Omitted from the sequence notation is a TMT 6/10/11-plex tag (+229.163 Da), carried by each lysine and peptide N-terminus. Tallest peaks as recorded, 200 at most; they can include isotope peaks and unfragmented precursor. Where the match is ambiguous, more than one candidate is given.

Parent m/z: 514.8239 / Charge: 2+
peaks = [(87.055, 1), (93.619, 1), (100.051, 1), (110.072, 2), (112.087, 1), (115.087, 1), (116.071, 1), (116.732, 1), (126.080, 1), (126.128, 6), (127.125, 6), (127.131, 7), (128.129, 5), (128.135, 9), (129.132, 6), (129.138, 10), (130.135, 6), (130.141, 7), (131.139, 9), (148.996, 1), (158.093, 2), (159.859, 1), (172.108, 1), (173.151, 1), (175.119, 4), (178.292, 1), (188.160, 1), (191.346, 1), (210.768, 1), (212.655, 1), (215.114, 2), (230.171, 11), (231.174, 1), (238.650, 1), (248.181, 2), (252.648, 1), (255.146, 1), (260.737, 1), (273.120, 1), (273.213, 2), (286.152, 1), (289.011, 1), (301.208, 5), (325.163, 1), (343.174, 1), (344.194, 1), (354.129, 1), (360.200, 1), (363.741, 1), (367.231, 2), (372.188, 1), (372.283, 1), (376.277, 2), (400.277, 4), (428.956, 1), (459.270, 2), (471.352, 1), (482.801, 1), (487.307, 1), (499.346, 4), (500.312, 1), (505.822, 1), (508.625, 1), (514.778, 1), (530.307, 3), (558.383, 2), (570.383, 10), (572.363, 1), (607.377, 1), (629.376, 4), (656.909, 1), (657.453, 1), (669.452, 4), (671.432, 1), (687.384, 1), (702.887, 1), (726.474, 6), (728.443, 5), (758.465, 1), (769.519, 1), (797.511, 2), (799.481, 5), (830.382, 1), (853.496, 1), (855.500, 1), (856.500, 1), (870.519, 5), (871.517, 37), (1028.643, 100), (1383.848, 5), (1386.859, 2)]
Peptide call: AVVAVGAGR
ID confidence: confident
Close rivals: nothing close
Calculated mass: 1027.6341 Da
Error: -0.8 ppm
Matched intensity: 73%
Cleavages seen: 8 of 8
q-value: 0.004
Species: Mus musculus
Neutral mass: 1027.633 Da
Order taken from the database: none
Fragment ions: parent+ 1028.643; cleaved tag 230.171; reporter 129.138; b4+ 570.383; reporter 131.139; reporter 128.135; reporter 130.141; reporter 127.131; b6+ 726.474; reporter 130.135; reporter 126.128; reporter 127.125; reporter 129.132; y8+ 728.443; reporter 128.129; b1+ 301.208; y1+ 175.119; y7+ 629.376; b3+ 499.346; b2+ 400.277; b5+ 669.452; y6+ 530.307; y1-NH3+ 158.093; a1+ 273.213; y2-NH3+ 215.114; b7+ 797.511; y5+ 459.270; y4-NH3+ 343.174; y4+ 360.200; a3+ 471.352; R-NH3 immonium 112.087; y3-NH3+ 286.152; a2+ 372.283; parent-H2O++ 505.822; cleaved tag M+1 231.174; a7+ 769.519

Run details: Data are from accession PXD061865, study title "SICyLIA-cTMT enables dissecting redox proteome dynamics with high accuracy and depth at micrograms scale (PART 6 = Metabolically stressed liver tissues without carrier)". The sample is from Mus musculus. Sample conditions: strain: C57BL/6J background; material: liver; tmt channels: wild type and ob/ob mouse livers. Proteolysis was carried out with trypsin. The instrument used was Orbitrap Fusion Lumos. The software merged each recognised isotope cluster into one peak at charge 1.